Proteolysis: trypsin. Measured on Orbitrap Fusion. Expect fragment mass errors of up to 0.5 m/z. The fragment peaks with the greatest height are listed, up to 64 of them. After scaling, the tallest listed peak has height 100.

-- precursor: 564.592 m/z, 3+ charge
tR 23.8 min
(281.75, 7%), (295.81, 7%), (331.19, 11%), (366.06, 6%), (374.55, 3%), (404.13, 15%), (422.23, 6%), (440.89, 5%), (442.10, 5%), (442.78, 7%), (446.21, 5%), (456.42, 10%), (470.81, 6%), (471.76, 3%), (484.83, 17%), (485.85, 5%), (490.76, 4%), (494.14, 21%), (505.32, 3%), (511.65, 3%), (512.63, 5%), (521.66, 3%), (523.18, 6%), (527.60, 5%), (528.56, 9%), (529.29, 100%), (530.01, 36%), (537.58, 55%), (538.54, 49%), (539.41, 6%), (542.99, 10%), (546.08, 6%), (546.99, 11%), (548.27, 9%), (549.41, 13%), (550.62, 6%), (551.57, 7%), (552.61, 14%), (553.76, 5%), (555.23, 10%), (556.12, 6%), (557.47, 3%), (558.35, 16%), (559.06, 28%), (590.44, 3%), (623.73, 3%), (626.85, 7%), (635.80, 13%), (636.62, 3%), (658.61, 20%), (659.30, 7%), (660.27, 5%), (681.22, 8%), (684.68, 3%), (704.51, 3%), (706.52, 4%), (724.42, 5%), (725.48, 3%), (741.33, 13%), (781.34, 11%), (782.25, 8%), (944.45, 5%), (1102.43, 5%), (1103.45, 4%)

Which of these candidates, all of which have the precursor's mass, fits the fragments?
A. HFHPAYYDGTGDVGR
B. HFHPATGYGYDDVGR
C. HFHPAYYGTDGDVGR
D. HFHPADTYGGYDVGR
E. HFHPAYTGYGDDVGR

Option B: HFHPATGYGYDDVGR. Ion types: b and y; matched: 11 for A, 17 for B, 12 for C, 14 for D and 14 for E.

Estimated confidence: confident
Peak labels:
| m/z | ion |
|---|---|
| 484.83 | b9++ |
| 404.13 | b3-H2O+ |
| 635.80 | y12++ |
| 781.34 | y7+ |
| 331.19 | y3+ |
| 456.42 | b8++ |
| 681.22 | b12++ |
| 422.23 | b3+ |
| 446.21 | y4+ |
| 944.45 | y8+ |
| 724.42 | y6+ |
| 1102.43 | y10+ |
| 623.73 | b11++ |
| 590.44 | b5+ |
| 704.51 | y13++ |